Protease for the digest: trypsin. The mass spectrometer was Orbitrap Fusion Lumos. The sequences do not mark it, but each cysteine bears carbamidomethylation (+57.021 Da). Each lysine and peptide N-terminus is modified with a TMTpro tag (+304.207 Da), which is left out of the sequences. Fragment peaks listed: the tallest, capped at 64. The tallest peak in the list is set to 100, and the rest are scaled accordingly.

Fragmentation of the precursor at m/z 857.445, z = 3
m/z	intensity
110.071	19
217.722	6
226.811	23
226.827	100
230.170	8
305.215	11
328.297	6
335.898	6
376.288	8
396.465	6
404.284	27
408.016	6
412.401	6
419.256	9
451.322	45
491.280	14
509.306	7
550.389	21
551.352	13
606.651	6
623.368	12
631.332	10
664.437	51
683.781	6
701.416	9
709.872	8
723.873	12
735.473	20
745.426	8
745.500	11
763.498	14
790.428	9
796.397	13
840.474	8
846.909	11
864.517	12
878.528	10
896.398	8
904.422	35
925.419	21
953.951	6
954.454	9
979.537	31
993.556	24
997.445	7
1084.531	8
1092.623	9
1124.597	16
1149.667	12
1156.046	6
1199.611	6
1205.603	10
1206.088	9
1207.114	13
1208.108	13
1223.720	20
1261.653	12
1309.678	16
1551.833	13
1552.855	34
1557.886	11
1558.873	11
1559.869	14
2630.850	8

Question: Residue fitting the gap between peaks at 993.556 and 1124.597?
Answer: The gap is 131.041, which matches methionine (M), residue mass 131.040.

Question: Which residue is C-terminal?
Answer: Lysine, i.e. K.

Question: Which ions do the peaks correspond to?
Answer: 451.322: y1 +K | 550.389: y2 +V | 763.498: y4 +VN | 878.528: y5 +D | 993.556: y6 +D | 1124.597: y7 +M | 1261.653: y8 +H | 631.332: y8++ | 796.397: y11++ +LGC | 404.284: b1 +V | 551.352: b2 +F | 664.437: b3 +I | 735.473: b4 +A | 864.517: b5 +E | 979.537: b6 +D | 1092.623: b7 +L | 1309.678: b9 +GC | 723.873: b10++ +H | 846.909: b12++ +MD | 904.422: b13++ +D | 953.951: b14++ +V | 376.288: a1 | 110.071: imm H | 305.215: whole tag | 954.454: b14++ M+1

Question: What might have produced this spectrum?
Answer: VFIAEDLGCHMDDVNVK (0.99)

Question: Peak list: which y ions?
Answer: y1, y2, y4, y5, y6, y7, y8 and y11.

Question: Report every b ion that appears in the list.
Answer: b1, b2, b3, b4, b5, b6, b7, b9, b10, b12, b13 and b14.

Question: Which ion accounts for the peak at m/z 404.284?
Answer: The ion b1 accounts for m/z 404.284: the first residue (V), charge 1+.